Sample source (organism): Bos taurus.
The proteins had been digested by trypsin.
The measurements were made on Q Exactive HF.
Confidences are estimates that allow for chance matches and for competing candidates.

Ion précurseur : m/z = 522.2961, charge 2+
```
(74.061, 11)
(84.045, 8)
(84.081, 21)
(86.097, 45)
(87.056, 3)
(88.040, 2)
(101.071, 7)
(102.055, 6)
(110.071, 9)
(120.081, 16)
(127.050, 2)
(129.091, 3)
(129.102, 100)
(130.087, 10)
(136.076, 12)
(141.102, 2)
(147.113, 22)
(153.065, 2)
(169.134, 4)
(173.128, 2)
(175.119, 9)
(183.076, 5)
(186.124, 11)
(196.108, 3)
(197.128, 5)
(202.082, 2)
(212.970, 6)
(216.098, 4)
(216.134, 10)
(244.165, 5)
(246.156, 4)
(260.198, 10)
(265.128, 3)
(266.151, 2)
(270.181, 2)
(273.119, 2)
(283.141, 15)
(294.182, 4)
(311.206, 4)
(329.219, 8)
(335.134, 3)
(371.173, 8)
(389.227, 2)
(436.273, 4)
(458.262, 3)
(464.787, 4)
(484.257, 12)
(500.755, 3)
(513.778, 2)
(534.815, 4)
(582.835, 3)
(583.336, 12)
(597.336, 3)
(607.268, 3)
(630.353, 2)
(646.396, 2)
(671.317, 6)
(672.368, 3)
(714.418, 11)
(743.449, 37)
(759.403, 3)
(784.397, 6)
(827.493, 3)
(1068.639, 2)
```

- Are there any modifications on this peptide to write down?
  Yep: propionamide on C5.

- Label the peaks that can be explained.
  147.11 → y(1)
260.20 → y(2)
646.40 → y(5)
743.45 → y(6)
436.27 → y(7)++
464.79 → y(8)++
671.32 → b(6)
784.40 → b(7)
129.10 → y(1)-H2O
130.09 → y(1)-NH3
283.14 → b(3)-H2O
88.04 → a(1)
371.17 → internal-PC[Propionamide]V
484.26 → internal-PC[Propionamide]VI
84.08 → K-NH3 immonium
86.10 → L/I immonium

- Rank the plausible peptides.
  * DGKPC[Propionamide]VIIK (prob. 90%)

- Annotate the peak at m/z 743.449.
  The peak at m/z 743.449 is assigned to y(6), which represents the last 6 residues (PCVIIK), charge 1+.

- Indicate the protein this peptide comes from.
  Sodium/potassium-transporting ATPase subunit beta (ATP1B1, G3MWR4), residues 171 to 179.

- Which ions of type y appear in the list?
  y1, y2, y5, y6, y7 and y8.